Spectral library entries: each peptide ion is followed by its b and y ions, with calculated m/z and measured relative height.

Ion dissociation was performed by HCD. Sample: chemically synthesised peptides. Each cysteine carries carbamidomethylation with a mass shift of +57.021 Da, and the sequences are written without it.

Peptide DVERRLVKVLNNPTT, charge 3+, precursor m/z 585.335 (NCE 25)
120.0655 (I=5) = y1
318.1660 (I=40) = y3
661.8988 (I=20) = b11 2+
718.9202 (I=100) = b12 2+
817.9705 (I=5) = b14 2+

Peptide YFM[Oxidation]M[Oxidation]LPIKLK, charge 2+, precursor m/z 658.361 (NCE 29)
147.1128 (I=43) = y1
260.1969 (I=42) = y2
311.1390 (I=36) = b2
388.2918 (I=33) = y3
458.1744 (I=32) = b3
501.3759 (I=4) = y4
503.2954 (I=65) = y8 2+
576.8296 (I=57) = y9 2+
598.4286 (I=100) = y5
605.2098 (I=20) = b4
711.5127 (I=33) = y6
718.2939 (I=24) = b5
815.3466 (I=3) = b6
858.5481 (I=38) = y7
928.4307 (I=9) = b7
1005.5835 (I=46) = y8
1152.6520 (I=3) = y9
1169.6097 (I=10) = b9

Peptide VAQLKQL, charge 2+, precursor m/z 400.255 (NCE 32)
132.1019 (I=51) = y1
171.1128 (I=88) = b2
260.1605 (I=56) = y2
299.1714 (I=46) = b3
315.2027 (I=4) = y5 2+
388.2554 (I=100) = y3
412.2554 (I=8) = b4
501.3395 (I=48) = y4
629.3981 (I=21) = y5
668.4090 (I=16) = b6
700.4352 (I=43) = y6